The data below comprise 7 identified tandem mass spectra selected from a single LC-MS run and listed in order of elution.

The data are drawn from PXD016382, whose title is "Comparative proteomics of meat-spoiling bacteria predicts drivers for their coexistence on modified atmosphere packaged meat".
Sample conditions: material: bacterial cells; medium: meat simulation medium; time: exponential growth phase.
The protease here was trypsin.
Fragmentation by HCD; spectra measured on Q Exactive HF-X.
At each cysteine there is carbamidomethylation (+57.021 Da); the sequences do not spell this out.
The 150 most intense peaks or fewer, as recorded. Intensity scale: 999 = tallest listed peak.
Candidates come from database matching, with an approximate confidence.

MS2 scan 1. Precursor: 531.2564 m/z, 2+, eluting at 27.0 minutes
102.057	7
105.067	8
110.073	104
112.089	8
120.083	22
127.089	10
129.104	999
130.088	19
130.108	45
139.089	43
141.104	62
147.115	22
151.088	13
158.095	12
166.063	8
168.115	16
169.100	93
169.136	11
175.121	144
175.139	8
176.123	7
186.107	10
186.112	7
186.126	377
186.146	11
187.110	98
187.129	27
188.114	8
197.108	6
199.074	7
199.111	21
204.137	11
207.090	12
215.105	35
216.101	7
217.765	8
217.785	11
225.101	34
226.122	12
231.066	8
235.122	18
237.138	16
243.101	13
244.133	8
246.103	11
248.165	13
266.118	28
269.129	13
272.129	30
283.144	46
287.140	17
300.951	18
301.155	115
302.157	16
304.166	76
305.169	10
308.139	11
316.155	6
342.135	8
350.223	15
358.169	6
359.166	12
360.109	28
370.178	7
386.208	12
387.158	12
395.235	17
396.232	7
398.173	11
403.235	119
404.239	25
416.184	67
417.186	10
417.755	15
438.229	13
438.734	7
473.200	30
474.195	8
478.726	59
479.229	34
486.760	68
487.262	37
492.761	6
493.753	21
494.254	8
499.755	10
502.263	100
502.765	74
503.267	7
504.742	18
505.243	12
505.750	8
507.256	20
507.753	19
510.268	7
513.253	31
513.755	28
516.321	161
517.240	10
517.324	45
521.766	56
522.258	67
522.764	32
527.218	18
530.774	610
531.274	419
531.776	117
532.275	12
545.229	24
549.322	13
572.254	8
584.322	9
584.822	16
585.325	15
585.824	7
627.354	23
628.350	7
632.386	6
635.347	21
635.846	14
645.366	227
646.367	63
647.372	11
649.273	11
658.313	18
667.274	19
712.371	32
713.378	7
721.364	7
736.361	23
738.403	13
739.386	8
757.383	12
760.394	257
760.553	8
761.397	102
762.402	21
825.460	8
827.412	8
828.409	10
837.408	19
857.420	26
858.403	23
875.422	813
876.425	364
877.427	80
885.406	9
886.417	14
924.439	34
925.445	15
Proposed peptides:
1) HSTPEDFTK (prob. 0.90)
Precursor mass error: +14.8 ppm
Intensity explained: 20%
Observed mass: 1060.498 Da
Order not fixed by the main ion series: P4-E5
Explained peaks: 102.057 (immonium E), 110.073 (immonium H), 120.083 (immonium F), 129.104 (y1-H2O), 130.088 (y1-NH3), 130.108 (y1-H2O iso1), 147.115 (y1), 197.108 (a2), 207.090 (b2-H2O), 225.101 (b2), 248.165 (y2), 308.139 (b3-H2O), 395.235 (y3), 510.268 (y4), 522.258 (p-H2O++), 522.764 (p-H2O++ iso1), 649.273 (b6-H2O), 667.274 (b6), 736.361 (y6), 837.408 (y7), 924.439 (y8), 925.445 (y8 iso1)
Likely interfering peptide: GKDDELVER [z=2] - 175.121 (y1), 186.126 (b2), 301.155 (b3), 304.166 (y2), 403.235 (y3), 416.184 (b4), 516.321 (y4), 545.229 (b5), 645.366 (y5), 658.313 (b6), 757.383 (b7), 760.394 (y6), 875.422 (y7)

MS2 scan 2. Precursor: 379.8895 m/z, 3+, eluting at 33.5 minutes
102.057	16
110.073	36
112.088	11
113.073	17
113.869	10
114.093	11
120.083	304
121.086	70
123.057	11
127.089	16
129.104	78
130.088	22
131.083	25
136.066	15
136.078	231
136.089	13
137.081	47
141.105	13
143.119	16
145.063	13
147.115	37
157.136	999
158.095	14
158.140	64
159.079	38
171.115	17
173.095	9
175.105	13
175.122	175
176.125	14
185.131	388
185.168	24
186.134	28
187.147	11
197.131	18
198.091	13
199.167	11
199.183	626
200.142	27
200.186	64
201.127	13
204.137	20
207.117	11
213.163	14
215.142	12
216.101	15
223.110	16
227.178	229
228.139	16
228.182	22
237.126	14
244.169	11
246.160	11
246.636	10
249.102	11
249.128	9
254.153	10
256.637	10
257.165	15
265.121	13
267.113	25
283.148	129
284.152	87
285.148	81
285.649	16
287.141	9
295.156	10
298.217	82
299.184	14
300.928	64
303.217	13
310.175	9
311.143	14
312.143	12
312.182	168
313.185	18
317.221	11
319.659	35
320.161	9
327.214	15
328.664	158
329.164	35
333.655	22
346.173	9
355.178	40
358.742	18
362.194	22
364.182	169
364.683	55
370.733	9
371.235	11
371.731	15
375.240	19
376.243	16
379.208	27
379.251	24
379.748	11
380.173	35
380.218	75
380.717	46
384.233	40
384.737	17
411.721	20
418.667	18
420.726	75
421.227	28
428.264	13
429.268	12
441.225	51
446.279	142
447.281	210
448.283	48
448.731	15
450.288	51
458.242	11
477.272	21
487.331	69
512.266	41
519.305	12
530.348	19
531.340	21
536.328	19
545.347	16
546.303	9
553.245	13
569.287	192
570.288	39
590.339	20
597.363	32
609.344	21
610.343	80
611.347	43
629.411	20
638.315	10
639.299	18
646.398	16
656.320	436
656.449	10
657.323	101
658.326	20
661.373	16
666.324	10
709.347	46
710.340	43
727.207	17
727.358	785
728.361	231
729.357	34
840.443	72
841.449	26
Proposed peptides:
1) AIIIASGAEHR (prob. 0.99)
Precursor mass error: +14.4 ppm
Intensity explained: 66%
Observed mass: 1136.647 Da
Order not fixed by the main ion series: A1-I2
Explained peaks: 102.057 (immonium E), 110.073 (immonium H), 112.088 (immonium R-NH3), 131.083 (int(AS-CO)), 145.063 (int(SG)), 157.136 (a2), 158.095 (y1-NH3), 158.140 (a2 iso1), 159.079 (int(AS)), 175.122 (y1), 176.125 (y1 iso1), 185.131 (b2), 186.134 (b2 iso1), 198.091 (int(ASG-H2O)), 199.183 (int(II-CO)), 200.186 (int(II-CO) iso1), 216.101 (int(ASG)), 227.178 (int(II)), 228.182 (int(II) iso1), 249.102 (int(EH-H2O)), 256.637 (y4++), 267.113 (int(EH)), 285.148 (y5++), 285.649 (y5++ iso1), 287.141 (int(ASGA)), 295.156 (y2-NH3), 298.217 (b3), 312.182 (y2), 313.185 (y2 iso1), 319.659 (y6-H2O++), 320.161 (y6-H2O++ iso1), 328.664 (y6++), 329.164 (y6++ iso1), 355.178 (y7-H2O++), 364.182 (y7++), 364.683 (y7++ iso1), 411.721 (y8-H2O++), 420.726 (y8++), 421.227 (y8++ iso1), 441.225 (y3), 477.272 (y9++), 512.266 (y4), 569.287 (y5), 570.288 (y5 iso1), 638.315 (y6-H2O), 639.299 (y6-NH3), 656.320 (y6), 657.323 (y6 iso1), 658.326 (y6 iso2), 709.347 (y7-H2O), 727.358 (y7), 728.361 (y7 iso1), 840.443 (y8), 841.449 (y8 iso1)

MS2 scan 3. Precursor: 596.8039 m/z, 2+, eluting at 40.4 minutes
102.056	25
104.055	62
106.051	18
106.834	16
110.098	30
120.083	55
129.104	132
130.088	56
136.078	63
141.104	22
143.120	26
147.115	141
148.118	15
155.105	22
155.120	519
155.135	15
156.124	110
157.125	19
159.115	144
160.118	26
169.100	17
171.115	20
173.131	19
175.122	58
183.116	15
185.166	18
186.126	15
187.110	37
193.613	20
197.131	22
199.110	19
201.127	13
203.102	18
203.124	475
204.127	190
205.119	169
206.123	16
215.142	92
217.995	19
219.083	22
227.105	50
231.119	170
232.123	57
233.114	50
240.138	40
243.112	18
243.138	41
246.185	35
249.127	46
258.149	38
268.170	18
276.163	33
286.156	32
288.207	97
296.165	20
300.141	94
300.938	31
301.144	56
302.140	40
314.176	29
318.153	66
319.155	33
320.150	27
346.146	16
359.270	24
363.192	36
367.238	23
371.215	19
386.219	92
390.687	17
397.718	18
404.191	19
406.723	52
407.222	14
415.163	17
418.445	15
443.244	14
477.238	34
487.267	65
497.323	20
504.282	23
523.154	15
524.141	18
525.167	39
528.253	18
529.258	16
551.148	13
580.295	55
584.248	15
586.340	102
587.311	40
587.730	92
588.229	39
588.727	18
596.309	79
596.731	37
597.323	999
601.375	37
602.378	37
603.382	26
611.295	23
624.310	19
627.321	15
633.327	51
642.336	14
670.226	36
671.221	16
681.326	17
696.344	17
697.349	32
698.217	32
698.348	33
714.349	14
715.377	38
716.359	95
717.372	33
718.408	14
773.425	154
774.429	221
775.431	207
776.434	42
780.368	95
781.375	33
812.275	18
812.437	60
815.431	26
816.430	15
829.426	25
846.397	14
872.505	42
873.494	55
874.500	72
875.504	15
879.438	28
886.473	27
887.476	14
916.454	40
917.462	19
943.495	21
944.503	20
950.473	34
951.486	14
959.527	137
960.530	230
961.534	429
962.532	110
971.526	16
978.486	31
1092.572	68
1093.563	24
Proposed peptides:
1) ELAVM[Oxidation]ETDLR (prob. 0.90)
Precursor mass error: +10.6 ppm
Intensity explained: 8%
Observed mass: 1191.593 Da
Order not fixed by the main ion series: E1-L2, T7-D8
Explained peaks: 102.056 (a1), 104.055 (immonium M), 175.122 (y1), 215.142 (a2), 243.138 (b2), 288.207 (y2), 296.165 (b3-H2O), 314.176 (b3), 390.687 (y6++), 504.282 (y4), 633.327 (y5), 780.368 (y6), 781.375 (y6 iso1), 879.438 (y7), 886.473 (y8-CH4SO), 887.476 (y8-CH4SO iso1), 950.473 (y8)
Likely interfering peptide: VMSVGDNQLVK [z=2] - 147.115 (y1), 231.119 (b2), 246.185 (y2), 318.153 (b3), 359.270 (y3), 601.375 (y5), 773.425 (y7), 959.527 (y9)

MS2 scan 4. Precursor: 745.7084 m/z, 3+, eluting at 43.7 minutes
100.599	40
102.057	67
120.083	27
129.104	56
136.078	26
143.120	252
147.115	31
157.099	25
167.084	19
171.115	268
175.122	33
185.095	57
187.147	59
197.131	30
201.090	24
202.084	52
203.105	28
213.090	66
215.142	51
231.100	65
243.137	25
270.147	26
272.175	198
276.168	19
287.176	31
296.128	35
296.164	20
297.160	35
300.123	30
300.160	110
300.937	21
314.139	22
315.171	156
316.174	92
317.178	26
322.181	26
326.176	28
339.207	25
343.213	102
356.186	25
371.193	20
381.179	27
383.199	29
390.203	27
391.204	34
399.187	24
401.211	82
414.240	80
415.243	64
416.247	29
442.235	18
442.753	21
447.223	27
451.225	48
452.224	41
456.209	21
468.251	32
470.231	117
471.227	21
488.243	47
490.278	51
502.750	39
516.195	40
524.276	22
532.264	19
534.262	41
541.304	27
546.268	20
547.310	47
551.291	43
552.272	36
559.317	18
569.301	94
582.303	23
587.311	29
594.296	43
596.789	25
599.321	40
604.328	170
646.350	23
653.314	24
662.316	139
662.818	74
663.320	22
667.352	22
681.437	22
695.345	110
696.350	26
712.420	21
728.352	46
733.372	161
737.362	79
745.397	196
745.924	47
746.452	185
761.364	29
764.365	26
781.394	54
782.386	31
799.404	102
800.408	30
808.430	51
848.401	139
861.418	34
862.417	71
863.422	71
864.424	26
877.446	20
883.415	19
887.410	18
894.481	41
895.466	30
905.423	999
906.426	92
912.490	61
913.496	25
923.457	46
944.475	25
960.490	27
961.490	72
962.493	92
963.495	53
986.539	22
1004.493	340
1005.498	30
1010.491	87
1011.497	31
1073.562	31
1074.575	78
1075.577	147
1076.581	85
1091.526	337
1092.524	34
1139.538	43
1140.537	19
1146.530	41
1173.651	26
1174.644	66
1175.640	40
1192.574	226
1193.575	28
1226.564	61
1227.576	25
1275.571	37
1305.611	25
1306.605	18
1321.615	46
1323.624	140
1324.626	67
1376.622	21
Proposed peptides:
1) EALKDQNLPSESDITFNGEK (prob. 0.99)
Precursor mass error: +14.8 ppm
Intensity explained: 20%
Observed mass: 2234.103 Da
Order not fixed by the main ion series: E1-A2, L3-N7, N17-E19
Explained peaks: 102.057 (a1), 120.083 (immonium F), 129.104 (y1-H2O), 147.115 (y1), 201.090 (b2), 270.147 (b5-H2O++), 296.128 (int(PSE-H2O)), 296.164 (b3-H2O), 314.139 (int(PSE)), 315.171 (y3-H2O), 391.204 (b7-H2O++), 447.223 (y4), 471.227 (int(DQNL)), 594.296 (y5), 653.314 (y12-H2O++), 662.316 (y12++), 662.818 (y12++ iso1), 663.320 (y12++ iso2), 667.352 (b6-H2O), 695.345 (y6), 696.350 (y6 iso1), 781.394 (b7-H2O), 799.404 (b7), 800.408 (b7 iso1), 808.430 (y7), 894.481 (b8-H2O), 895.466 (b8-NH3), 912.490 (b8), 913.496 (b8 iso1), 923.457 (y8), 1010.491 (y9), 1011.497 (y9 iso1), 1139.538 (y10), 1140.537 (y10 iso1), 1226.564 (y11), 1227.576 (y11 iso1), 1305.611 (y12-H2O), 1306.605 (y12-H2O iso1), 1323.624 (y12), 1324.626 (y12 iso1)
Likely interfering peptide: GLETSVGDEGGFAPR [z=2] - 171.115 (b2), 175.122 (y1), 272.175 (y2), 300.160 (b3), 343.213 (y3), 401.211 (b4), 488.243 (b5), 587.311 (b6), 604.328 (y6), 733.372 (y7), 848.401 (y8), 905.423 (y9), 1004.493 (y10), 1091.526 (y11), 1192.574 (y12), 1321.615 (y13)

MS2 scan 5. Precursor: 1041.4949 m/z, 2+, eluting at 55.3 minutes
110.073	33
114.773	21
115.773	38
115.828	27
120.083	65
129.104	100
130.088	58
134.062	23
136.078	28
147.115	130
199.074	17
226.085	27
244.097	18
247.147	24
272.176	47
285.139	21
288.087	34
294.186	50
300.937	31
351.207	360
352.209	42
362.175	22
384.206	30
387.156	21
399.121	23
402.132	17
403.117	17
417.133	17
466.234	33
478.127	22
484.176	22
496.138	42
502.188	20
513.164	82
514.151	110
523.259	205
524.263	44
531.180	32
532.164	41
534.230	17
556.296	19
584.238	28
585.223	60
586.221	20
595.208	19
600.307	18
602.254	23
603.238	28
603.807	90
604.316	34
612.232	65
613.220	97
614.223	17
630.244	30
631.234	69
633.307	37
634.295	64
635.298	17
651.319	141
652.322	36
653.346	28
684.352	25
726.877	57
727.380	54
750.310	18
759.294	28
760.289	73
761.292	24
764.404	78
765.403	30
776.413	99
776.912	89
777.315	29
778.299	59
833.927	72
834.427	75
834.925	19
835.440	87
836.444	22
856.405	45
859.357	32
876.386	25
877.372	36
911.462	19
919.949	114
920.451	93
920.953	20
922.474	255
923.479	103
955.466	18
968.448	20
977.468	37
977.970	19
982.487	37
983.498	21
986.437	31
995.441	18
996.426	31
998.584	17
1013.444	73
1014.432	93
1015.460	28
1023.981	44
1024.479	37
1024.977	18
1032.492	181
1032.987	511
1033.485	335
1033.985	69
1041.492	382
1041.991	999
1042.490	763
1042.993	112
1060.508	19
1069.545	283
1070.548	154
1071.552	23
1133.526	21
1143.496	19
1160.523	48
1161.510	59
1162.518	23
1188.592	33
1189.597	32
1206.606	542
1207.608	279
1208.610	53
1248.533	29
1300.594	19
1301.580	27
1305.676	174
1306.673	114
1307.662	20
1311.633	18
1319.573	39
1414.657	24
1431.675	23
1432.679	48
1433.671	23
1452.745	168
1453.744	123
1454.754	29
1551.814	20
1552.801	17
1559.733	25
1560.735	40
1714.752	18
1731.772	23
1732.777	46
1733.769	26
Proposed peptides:
1) ENGDDVFVHFSAIQGDGFK (prob. 0.99)
Precursor mass error: +12.6 ppm
Intensity explained: 68%
Observed mass: 2080.975 Da
Order not fixed by the main ion series: E1-N2, G3-D4
Explained peaks: 110.073 (immonium H), 120.083 (immonium F), 129.104 (y1-H2O), 130.088 (y1-NH3), 147.115 (y1), 226.085 (b2-H2O), 244.097 (b2), 247.147 (int(VF)), 285.139 (int(HF)), 288.087 (int(GDD)), 294.186 (y2), 351.207 (y3), 352.209 (y3 iso1), 362.175 (int(DVF)), 384.206 (int(FVH)), 387.156 (int(GDDV)), 399.121 (b4-NH3), 402.132 (int(NGDD)), 466.234 (y4), 513.164 (b5-H2O), 514.151 (b5-NH3), 523.259 (y5), 524.263 (y5 iso1), 531.180 (b5), 603.807 (y11++), 612.232 (b6-H2O), 613.220 (b6-NH3), 614.223 (b6-NH3 iso1), 630.244 (b6), 633.307 (y6-H2O), 634.295 (y6-NH3), 635.298 (y6-NH3 iso1), 651.319 (y6), 652.322 (y6 iso1), 653.346 (y12++), 726.877 (y13++), 727.380 (y13++ iso1), 760.289 (b7-NH3), 761.292 (b7-NH3 iso1), 764.404 (y7), 765.403 (y7 iso1), 776.413 (y14++), 776.912 (y14++ iso1), 777.315 (b7), 833.927 (y15++), 834.427 (y15++ iso1), 834.925 (y15++ iso2), 835.440 (y8), 836.444 (y8 iso1), 859.357 (b8-NH3), 876.386 (b8), 919.949 (y17++), 920.451 (y17++ iso1), 920.953 (y17++ iso2), 922.474 (y9), 923.479 (y9 iso1), 968.448 (b18++), 995.441 (b9-H2O), 996.426 (b9-NH3), 1013.444 (b9), 1032.492 (p-H2O++), 1032.987 (p-NH3++), 1033.485 (p-NH3++ iso1), 1033.985 (p-NH3++ iso2), 1041.492 (p++), 1069.545 (y10), 1070.548 (y10 iso1), 1071.552 (y10 iso2), 1143.496 (b10-NH3), 1160.523 (b10), 1188.592 (y11-H2O), 1189.597 (y11-H2O iso1), 1206.606 (y11), 1207.608 (y11 iso1), 1208.610 (y11 iso2), 1305.676 (y12), 1306.673 (y12 iso1), 1414.657 (b13-NH3), 1431.675 (b13), 1452.745 (y13), 1453.744 (y13 iso1), 1454.754 (y13 iso2), 1551.814 (y14), 1559.733 (b14), 1560.735 (b14 iso1), 1714.752 (b16-NH3), 1731.772 (b16), 1732.777 (b16 iso1), 1733.769 (b16 iso2)

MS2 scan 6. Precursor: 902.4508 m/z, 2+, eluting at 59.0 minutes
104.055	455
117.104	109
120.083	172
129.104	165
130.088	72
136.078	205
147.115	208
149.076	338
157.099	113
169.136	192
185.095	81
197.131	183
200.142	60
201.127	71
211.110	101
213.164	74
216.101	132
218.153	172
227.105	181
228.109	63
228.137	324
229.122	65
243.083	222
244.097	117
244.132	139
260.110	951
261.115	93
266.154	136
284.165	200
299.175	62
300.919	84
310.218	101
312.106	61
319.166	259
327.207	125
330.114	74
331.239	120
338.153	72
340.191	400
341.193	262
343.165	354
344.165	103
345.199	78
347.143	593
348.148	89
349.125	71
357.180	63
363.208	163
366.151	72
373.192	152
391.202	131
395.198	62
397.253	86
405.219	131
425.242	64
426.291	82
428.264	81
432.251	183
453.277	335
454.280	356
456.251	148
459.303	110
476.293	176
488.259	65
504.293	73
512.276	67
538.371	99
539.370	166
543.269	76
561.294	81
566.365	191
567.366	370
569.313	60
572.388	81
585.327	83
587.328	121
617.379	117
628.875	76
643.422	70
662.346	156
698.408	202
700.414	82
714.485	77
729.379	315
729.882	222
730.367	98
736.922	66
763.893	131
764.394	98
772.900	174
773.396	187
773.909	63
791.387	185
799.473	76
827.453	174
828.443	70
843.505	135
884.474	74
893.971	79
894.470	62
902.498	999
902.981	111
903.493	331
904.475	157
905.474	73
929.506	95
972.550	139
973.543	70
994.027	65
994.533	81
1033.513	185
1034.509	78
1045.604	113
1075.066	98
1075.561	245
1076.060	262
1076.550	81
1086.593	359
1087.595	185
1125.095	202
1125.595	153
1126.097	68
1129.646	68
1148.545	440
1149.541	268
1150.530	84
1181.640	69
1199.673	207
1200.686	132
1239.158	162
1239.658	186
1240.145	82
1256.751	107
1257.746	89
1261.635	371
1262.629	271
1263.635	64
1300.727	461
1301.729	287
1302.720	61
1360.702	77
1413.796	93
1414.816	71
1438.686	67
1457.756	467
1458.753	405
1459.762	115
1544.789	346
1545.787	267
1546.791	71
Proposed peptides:
1) MQSPVLDELETEIGDK (prob. 0.99)
Precursor mass error: +14.5 ppm
Intensity explained: 38%
Observed mass: 1802.887 Da
Order not fixed by the main ion series: M1-Q2, G14-D15
Explained peaks: 104.055 (immonium M), 129.104 (y1-H2O), 130.088 (y1-NH3), 147.115 (y1), 243.083 (b2-NH3), 244.132 (y2-H2O), 260.110 (b2), 261.115 (b2 iso1), 266.154 (int(SPV-H2O)), 284.165 (int(SPV)), 310.218 (int(PVL)), 319.166 (y3), 330.114 (b3-NH3), 347.143 (b3), 348.148 (b3 iso1), 397.253 (int(SPVL)), 425.242 (int(PVLD)), 432.251 (y4), 543.269 (b5), 561.294 (y5), 662.346 (y6), 729.379 (y13++), 729.882 (y13++ iso1), 763.893 (y14-H2O++), 764.394 (y14-H2O++ iso1), 772.900 (y14++), 773.396 (y14++ iso1), 791.387 (y7), 904.475 (y8), 905.474 (y8 iso1), 1033.513 (y9), 1034.509 (y9 iso1), 1148.545 (y10), 1149.541 (y10 iso1), 1261.635 (y11), 1262.629 (y11 iso1), 1263.635 (y11 iso2), 1360.702 (y12), 1457.756 (y13), 1458.753 (y13 iso1), 1459.762 (y13 iso2), 1544.789 (y14), 1545.787 (y14 iso1), 1546.791 (y14 iso2)

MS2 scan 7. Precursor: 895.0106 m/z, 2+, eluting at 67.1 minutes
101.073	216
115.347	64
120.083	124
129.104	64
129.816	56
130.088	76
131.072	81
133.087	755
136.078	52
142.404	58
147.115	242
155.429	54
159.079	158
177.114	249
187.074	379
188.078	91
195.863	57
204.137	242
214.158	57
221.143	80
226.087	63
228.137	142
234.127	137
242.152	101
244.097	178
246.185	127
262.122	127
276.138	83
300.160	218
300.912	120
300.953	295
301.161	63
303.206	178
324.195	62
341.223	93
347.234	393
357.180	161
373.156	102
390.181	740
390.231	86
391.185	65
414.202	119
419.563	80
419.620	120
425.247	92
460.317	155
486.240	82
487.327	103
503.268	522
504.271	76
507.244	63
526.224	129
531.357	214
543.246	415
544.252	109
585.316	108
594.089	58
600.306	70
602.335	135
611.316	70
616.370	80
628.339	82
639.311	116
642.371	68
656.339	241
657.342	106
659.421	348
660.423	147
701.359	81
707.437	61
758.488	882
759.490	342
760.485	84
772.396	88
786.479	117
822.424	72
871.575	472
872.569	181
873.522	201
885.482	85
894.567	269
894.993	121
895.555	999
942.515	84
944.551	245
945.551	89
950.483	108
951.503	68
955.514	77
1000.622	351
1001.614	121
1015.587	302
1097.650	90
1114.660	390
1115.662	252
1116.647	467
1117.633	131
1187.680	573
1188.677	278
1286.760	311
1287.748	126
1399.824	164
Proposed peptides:
1) NFQLVATAASGIEALVGK (prob. 0.99)
Precursor mass error: +15.9 ppm
Intensity explained: 36%
Observed mass: 1788.007 Da
Order not fixed by the main ion series: N1-F2, G11-I12, A14-L15
Explained peaks: 101.073 (immonium Q), 120.083 (immonium F), 129.104 (y1-H2O), 130.088 (y1-NH3), 147.115 (y1), 204.137 (y2), 234.127 (a2), 262.122 (b2), 300.160 (int(GIE)), 301.161 (int(GIE) iso1), 303.206 (y3), 341.223 (int(QLV)), 373.156 (b3-NH3), 390.181 (b3), 391.185 (b3 iso1), 486.240 (b4-NH3), 487.327 (y5), 503.268 (b4), 504.271 (b4 iso1), 585.316 (b5-NH3), 602.335 (b5), 616.370 (y6), 656.339 (b6-NH3), 657.342 (b6-NH3 iso1), 786.479 (y8), 873.522 (y9), 944.551 (y10), 945.551 (y10 iso1), 1015.587 (y11), 1116.647 (y12), 1187.680 (y13), 1188.677 (y13 iso1), 1286.760 (y14), 1399.824 (y15)